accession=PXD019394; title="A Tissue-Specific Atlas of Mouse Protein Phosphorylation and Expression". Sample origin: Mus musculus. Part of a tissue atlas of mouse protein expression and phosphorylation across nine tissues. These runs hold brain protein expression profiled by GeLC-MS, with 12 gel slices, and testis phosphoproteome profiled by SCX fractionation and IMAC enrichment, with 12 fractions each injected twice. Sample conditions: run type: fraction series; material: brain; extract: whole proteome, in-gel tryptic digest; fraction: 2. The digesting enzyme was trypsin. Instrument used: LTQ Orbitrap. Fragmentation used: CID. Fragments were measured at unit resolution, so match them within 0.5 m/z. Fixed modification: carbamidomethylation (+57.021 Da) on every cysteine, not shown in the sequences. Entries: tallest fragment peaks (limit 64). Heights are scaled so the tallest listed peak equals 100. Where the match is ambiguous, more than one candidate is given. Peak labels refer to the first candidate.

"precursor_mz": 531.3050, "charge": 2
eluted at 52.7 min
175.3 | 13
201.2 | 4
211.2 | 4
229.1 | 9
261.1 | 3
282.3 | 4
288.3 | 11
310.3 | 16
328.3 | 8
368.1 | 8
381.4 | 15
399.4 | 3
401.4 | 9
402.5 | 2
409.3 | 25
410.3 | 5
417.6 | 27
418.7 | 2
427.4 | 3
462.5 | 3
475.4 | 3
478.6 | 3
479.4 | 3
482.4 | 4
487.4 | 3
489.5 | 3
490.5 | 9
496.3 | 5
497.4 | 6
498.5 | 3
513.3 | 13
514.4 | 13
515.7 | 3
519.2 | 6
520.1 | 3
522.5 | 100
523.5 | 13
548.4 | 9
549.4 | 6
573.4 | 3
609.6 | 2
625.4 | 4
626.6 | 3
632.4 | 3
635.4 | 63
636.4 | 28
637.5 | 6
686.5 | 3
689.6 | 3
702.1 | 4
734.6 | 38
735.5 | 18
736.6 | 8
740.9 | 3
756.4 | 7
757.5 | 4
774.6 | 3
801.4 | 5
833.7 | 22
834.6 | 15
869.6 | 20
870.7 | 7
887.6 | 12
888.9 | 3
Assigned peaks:
mz,ion
175.3,y1
288.3,y2
401.4,y3
548.4,y4
635.4,y5
734.6,y6
368.1,y6^2+
833.7,y7
417.6,y7^2+
229.1,b2
328.3,b3
427.4,b4
514.4,b5
774.6,b7
887.6,b8
211.2,b2-H2O
310.3,b3-H2O
409.3,b4-H2O
756.4,b7-H2O
869.6,b8-H2O
201.2,a2
399.4,a4
522.5,parent-H2O^2+
402.5,y3 M+1
410.3,b4-H2O M+1
636.4,y5 M+1
735.5,y6 M+1
757.5,b7-H2O M+1
834.6,y7 M+1
870.7,b8-H2O M+1
Match: EVVVSM(+15.99)LLR
Probability: 99%
Other contenders: -
Theoretical neutral mass: 1060.5951 Da
Share of listed intensity explained: 76%
Bond coverage: 7 of 8
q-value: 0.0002
Taxon: Mus musculus
Precursor neutral mass: 1060.595 Da
Residues the ladder does not order: E1-V2